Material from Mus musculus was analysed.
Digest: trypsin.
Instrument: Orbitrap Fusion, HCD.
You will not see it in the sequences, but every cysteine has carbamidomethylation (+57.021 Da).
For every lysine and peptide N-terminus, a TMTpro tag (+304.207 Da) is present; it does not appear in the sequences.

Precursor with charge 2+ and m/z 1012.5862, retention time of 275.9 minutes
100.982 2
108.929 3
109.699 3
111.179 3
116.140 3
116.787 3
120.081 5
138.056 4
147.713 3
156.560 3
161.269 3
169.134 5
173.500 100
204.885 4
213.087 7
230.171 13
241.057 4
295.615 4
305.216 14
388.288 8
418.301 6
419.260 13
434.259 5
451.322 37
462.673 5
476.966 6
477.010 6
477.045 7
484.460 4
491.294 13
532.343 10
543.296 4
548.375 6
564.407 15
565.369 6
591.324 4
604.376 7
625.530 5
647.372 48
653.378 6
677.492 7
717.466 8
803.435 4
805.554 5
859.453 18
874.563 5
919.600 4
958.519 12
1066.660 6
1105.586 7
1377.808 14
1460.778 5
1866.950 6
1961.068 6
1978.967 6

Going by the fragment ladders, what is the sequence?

Neutral mass 2023.158 Da (precursor m/z 1012.5862, 2+).

y series read C-terminus first; origin at water plus a proton (19.018):
y1 451.322: +432.304 = K(+304.21)
y2 564.407: +113.085 = L/I
y3 677.492: +113.085 = L/I
y4 805.554: +128.062 = Q
y5 919.600: +114.046 = N
y6 1066.660: +147.060 = F
y 1377.808: +311.148 = an unread stretch
Beyond the last y ion, up to the whole peptide (MH+): 646.36 = an unread stretch

b fragments, read from the N-terminus, starting with one proton (1.007):
b1 419.260: +418.253 = N with the terminal +304.21
b2 532.343: +113.083 = L/I
b3 647.372: +115.029 = D
b5 859.453: +212.081 = a gap (could be D + P, in either order)
b6 958.519: +99.066 = V
b7 1105.586: +147.067 = F
b 1460.778: +355.192 = an unread stretch
Spacing between the final b ion and MH+ minus water: 545.38 = a gap (could be K(+304.21) + L/I, in either order)

Putting the steps together: NLD[212.081]VFNQLLK. This is not a full sequence. L stands for leucine or isoleucine, which have the same mass.

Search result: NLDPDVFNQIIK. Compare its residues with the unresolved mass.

212.081: PD, 212.080 by calculation
Total: 2023.160 Da calculated, 2023.158 Da from the precursor.

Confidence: 0.99
Fragment annotation: F immonium 120.081, tag ion 305.216, b1 419.260, y1 451.322, b2 532.343, y2 564.407, b3 647.372, y3 677.492, y4 805.554, b5 859.453, y5 919.600, b6 958.519, y6 1066.660, b7 1105.586, y9 1377.808, b10 1460.778